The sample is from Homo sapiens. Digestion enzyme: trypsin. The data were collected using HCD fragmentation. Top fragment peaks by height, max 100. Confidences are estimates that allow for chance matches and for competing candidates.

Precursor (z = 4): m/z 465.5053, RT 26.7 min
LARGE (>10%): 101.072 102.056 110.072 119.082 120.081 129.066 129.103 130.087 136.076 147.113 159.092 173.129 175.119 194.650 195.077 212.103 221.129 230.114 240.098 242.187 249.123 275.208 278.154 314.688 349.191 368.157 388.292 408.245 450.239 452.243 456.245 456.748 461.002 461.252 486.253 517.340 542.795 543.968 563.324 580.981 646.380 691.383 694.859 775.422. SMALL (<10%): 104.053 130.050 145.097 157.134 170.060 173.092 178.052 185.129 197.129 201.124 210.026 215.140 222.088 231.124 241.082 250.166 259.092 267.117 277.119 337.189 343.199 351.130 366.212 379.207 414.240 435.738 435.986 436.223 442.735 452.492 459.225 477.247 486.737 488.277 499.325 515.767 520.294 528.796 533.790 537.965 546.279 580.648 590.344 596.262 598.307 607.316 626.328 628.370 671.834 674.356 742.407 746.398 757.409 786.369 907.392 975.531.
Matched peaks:
| m/z | ion |
|---|---|
| 147.113 | y1 |
| 275.208 | y2 |
| 388.292 | y3 |
| 194.650 | y3^2 |
| 517.340 | y4 |
| 646.380 | y5 |
| 775.422 | y6 |
| 975.531 | y8 |
| 488.277 | y8^2 |
| 626.328 | y10^2 |
| 694.859 | y11^2 |
| 543.968 | y13^3 |
| 230.114 | b2 |
| 343.199 | b3 |
| 442.735 | b7^2 |
| 486.253 | b8^2 |
| 542.795 | b9^2 |
| 607.316 | b10^2 |
| 671.834 | b11^2 |
| 129.103 | y1-H2O |
| 130.087 | y1-NH3 |
| 499.325 | y4-H2O |
| 250.166 | y4-H2O^2 |
| 628.370 | y5-H2O |
| 314.688 | y5-H2O^2 |
| 757.409 | y6-H2O |
| 379.207 | y6-H2O^2 |
| 212.103 | b2-H2O |
| 590.344 | b5-H2O |
| 477.247 | b8-H2O^2 |
| 533.790 | b9-H2O^2 |
| 598.307 | b10-H2O^2 |
| 461.002 | precursor-H2O^4 |
| 461.252 | precursor-NH3^4 |
| 101.072 | imm Q |
| 102.056 | imm E |
| 110.072 | imm H |
| 120.081 | imm F |
Peptide call: TQIKHFESLEEELKK
Estimated confidence: high
Theoretical neutral mass: 1857.9836 Da
Precursor mass error: +4.5 ppm
Share of listed intensity explained: 49%
Protein match: Leucine zipper protein 1 (LUZP1, Q86V48)
Protein's organism: Homo sapiens
Precursor neutral mass: 1857.992 Da